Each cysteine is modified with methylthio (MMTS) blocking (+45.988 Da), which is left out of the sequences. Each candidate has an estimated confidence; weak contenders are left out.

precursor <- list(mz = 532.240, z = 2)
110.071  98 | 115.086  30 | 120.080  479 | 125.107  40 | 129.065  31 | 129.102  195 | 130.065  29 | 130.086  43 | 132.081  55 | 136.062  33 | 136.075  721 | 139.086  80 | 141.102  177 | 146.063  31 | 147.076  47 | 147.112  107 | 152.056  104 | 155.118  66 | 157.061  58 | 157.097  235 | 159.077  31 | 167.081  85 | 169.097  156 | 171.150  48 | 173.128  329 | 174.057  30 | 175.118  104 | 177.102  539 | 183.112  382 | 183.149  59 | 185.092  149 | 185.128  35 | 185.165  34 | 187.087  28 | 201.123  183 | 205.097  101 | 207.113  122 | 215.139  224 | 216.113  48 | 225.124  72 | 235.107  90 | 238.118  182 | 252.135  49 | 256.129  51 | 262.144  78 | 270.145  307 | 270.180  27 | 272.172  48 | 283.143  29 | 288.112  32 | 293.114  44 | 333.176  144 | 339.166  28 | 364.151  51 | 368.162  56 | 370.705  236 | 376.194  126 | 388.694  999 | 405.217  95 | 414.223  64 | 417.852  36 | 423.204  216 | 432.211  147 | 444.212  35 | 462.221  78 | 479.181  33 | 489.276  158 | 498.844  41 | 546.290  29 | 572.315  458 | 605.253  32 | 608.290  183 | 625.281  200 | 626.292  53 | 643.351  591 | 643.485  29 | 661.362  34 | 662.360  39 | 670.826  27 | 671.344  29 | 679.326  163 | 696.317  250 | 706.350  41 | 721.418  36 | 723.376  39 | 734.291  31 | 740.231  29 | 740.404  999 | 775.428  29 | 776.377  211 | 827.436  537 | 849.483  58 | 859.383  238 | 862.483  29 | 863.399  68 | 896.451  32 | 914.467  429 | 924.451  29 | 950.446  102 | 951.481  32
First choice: GFYAYEADK
Reliability: 99%
Matched intensity: 24%
Bond coverage: 7 of 8
Neutral mass: 1062.465 Da
Annotation: y1 = 147.11, y2 = 262.14, y3 = 333.18, y4 = 462.22, y5 = 625.28, y6 = 696.32, y7 = 859.38, b2 = 205.10, b3 = 368.16, y1-H2O = 129.10, y1-NH3 = 130.09, y4-H2O = 444.21, b2-H2O = 187.09, a2 = 177.10, internal AYE = 364.15, internal YEAD = 479.18, imm. F = 120.08, imm. Y = 136.08

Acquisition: The enzyme used for digestion was trypsin. Peptides were fragmented with HCD and the spectra were recorded on Orbitrap Exploris 480.